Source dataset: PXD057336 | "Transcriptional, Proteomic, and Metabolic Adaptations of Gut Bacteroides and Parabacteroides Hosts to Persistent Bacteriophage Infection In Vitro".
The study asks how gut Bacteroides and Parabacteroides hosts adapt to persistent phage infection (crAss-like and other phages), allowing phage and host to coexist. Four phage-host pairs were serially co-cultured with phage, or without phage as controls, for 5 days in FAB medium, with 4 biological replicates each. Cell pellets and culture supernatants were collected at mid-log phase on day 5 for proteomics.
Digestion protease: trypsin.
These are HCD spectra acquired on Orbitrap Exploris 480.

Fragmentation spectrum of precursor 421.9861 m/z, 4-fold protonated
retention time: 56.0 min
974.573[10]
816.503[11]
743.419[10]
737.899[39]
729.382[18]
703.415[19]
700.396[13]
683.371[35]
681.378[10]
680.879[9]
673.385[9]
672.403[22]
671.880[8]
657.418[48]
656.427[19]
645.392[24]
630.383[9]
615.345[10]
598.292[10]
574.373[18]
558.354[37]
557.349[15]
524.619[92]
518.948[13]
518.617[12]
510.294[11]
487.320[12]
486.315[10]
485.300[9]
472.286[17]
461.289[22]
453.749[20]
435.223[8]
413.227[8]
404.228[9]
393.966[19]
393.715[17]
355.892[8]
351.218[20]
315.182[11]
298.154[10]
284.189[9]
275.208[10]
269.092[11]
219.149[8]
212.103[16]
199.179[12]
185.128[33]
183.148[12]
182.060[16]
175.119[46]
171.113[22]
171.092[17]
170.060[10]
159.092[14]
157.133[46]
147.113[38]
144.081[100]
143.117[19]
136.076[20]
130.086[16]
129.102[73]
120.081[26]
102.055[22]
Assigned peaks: {"524.62": "y13(3+)", "129.10": "y1-H2O", "737.90": "y12(2+)", "147.11": "y1", "102.06": "imm E", "461.29": "y3", "393.97": "y13(4+) 13C", "703.42": "y5", "574.37": "y4", "729.38": "y12-NH3(2+)", "393.72": "y13(4+)", "130.09": "y1-NH3", "557.35": "y4-NH3", "159.09": "imm W", "183.15": "a2", "816.50": "y6", "275.21": "y2", "681.38": "y11(2+) 13C", "974.57": "y8", "680.88": "y11(2+)", "435.22": "b8(2+)", "671.88": "y11-H2O(2+)"}
Putative peptide: LPNEEKSALEIWKK [confident]
Formula: C77H125N19O23 | Calculated monoisotopic mass: 1683.9196 Da | Share of listed intensity explained: 38% | Observed mass: 1683.915 Da | Residues the ladder does not order: E4-K6, S7-A8